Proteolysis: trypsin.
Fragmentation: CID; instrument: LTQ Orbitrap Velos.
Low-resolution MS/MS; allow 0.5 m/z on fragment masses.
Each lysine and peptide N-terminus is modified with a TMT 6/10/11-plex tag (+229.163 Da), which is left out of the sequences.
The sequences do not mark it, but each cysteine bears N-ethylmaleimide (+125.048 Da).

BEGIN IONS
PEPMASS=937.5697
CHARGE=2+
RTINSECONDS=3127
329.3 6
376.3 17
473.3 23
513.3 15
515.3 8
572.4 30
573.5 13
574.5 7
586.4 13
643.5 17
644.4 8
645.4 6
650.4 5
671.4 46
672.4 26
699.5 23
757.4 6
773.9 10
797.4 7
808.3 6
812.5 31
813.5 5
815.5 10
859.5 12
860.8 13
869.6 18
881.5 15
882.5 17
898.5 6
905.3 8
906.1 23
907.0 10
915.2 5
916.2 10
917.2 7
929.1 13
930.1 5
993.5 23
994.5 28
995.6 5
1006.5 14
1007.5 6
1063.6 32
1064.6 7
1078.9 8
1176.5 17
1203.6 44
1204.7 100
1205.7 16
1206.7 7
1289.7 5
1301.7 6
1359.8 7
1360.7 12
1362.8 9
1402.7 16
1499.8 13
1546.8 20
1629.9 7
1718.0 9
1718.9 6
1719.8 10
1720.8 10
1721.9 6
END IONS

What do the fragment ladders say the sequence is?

The 2+ precursor ion, m/z 937.5697, has neutral mass 1873.125 Da.

y-ion series, C-terminus onward, starting at 19.018 (water plus a proton):
y1 376.3: +357.3 = K(+229.16)
y2 513.3: +137.0 = H
y3 650.4: +137.1 = H
y4 797.4: +147.0 = F
y6 993.5: +196.1 = possibly P + V
y8 1203.6: +210.1 = possibly L/I + P
y ion 1359.8: +156.2 = possibly R, or G + V
Subtract the last y ion from the whole peptide (MH+): 514.3 = possibly C(+125.05) + G, or E + R, or V + W, after taking off the terminal +229.16

Beginning at a proton (1.007), read the b ions from the N-terminus:
b1 329.3: +328.3 = V with the terminal +229.16
b2 515.3: +186.0 = W
b3 572.4: +57.1 = G
b4 671.4: +99.0 = V
b6 881.5: +210.1 = possibly L/I + P

What the steps support is VWGV<210.1><196.1>FHHK; they leave the rest open.

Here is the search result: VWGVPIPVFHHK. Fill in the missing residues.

210.1 = PI (calculated 210.137)
196.1 = PV (calculated 196.121)
The whole peptide comes to 1873.113 Da, against 1873.125 measured.

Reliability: very strong, 99%
Assigned peaks:
* 329.3 = b1
* 376.3 = y1
* 513.3 = y2
* 515.3 = b2
* 572.4 = b3
* 573.5 = b3 iso1
* 650.4 = y3
* 671.4 = b4
* 672.4 = b4 iso1
* 773.9 = y11++
* 797.4 = y4
* 881.5 = b6
* 993.5 = y6
* 1203.6 = y8
* 1359.8 = y10